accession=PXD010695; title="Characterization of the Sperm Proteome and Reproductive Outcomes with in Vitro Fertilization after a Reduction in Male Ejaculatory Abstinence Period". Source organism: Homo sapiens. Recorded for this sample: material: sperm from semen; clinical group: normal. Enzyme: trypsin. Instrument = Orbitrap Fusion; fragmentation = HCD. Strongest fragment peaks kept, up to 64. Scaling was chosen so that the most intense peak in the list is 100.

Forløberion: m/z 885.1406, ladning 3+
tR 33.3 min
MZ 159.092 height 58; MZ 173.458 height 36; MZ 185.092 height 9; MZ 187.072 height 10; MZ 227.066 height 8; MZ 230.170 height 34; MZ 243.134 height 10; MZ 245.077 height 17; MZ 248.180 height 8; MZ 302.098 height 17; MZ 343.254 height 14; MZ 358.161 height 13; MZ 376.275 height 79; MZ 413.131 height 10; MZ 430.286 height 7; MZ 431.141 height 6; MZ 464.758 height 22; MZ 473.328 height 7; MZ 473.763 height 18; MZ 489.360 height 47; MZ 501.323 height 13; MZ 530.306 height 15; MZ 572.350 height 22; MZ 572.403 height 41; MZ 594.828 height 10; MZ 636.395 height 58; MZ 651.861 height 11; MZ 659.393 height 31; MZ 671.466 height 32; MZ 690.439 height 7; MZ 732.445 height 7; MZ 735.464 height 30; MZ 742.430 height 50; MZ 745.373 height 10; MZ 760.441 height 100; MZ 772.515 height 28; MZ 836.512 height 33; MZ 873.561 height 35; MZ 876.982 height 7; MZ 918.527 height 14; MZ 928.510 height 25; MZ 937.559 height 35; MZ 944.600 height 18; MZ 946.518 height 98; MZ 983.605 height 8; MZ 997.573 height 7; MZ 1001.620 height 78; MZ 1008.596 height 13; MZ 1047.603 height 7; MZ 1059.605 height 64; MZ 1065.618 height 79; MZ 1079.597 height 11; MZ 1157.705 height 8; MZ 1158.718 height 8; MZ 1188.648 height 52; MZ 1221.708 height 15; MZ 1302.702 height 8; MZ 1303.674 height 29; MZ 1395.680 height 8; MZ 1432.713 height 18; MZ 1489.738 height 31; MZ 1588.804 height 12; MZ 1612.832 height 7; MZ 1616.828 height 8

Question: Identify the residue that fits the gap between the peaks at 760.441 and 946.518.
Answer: A gap of 186.077 fits tryptophan (W), residue mass 186.079.

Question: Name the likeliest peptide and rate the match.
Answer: (+229.16)-LSAASTWLEDEGVGATTVM(+15.99)LK(+229.16)
ID confidence: confident, 99%

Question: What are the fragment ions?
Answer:
y1 376.275
y2 489.360
y3 636.395
y4 735.464
y5 836.512
y6 937.559
y7 1008.596
y8 1065.618
y10 1221.708
b1 343.254
b2 430.286
b3 501.323
b5 659.393
b6 760.441
b7 946.518
b8 1059.605
b9 1188.648
b10 1303.674
b11 1432.713
b12 1489.738
b13 1588.804
y4-CH4SO 671.466
y5-CH4SO 772.515
y6-CH4SO 873.561
y7-CH4SO 944.600
y8-CH4SO 1001.620
y8-H2O 1047.603
y10-CH4SO 1157.705
b6-H2O 742.430
b7-H2O 928.510
a3 473.328
a6 732.445
a7 918.527
internal EG 187.072
internal ED-H2O 227.066
internal LE 243.134
internal ED 245.077
internal DEG 302.098
internal LED 358.161
internal EDEG 431.141
imm. W 159.092
cleaved tag 230.170
y10-CH4SO M+1 1158.718

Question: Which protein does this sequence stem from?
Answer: Hypoxia up-regulated protein 1 (HYOU1, Q9Y4L1), residues 775 to 795.

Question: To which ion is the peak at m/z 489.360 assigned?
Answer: The annotation at m/z 489.360 is y2, which stands for the last 2 residues (LK), charge 1+.

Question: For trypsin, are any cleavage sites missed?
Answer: Zero missed sites.

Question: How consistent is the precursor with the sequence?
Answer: Calculation gives m/z 885.1435, hence an error of -3.3 ppm.